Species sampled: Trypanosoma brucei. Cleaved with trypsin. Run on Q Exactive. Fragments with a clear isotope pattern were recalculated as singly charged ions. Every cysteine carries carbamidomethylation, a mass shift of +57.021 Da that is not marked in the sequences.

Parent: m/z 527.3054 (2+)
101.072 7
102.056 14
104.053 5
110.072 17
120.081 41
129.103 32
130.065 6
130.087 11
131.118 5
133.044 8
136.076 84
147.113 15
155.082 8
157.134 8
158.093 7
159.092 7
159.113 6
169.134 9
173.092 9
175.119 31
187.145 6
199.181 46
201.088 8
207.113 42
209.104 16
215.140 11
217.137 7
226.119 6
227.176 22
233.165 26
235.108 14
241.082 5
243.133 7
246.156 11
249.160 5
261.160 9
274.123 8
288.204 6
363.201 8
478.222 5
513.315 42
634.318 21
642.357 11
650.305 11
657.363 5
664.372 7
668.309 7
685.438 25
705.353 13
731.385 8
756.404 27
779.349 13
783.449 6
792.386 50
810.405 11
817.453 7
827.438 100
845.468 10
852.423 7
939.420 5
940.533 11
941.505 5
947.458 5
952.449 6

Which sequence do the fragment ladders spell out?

The uncharged mass of the precursor at m/z 527.3054 (2+) is 1052.596 Da.

The y ladder begins at 19.018 (water plus a proton) and is read from the C-terminus:
y1 175.119: +156.101 = R
y2 288.204: +113.085 = L/I
y4 513.315: +225.111 = a gap that could be P + Q
y5 642.357: +129.042 = E
y6 756.404: +114.047 = N
y7 827.438: +71.034 = A
What is left from the last y ion to MH+: 226.17 = a mass that would fit L/I + L/I

Result: [226.17 Da]ANE[225.111 Da]LR, incomplete where a mass is shown. Read L as L or I.

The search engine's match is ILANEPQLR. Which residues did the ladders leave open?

- IL: calculated 226.168, observed 226.17
- PQ: calculated 225.111, observed 225.111
Its calculated mass is 1052.598 Da, and the precursor gives 1052.596.

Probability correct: 0.99
Assigned peaks: [(101.072, "imm Q"), (102.056, "imm E"), (158.093, "y(1)-NH3"), (175.119, "y(1)"), (199.181, "a(2)"), (227.176, "b(2)"), (288.204, "y(2)"), (513.315, "y(4)"), (642.357, "y(5)"), (756.404, "y(6)"), (810.405, "y(7)-NH3"), (827.438, "y(7)")]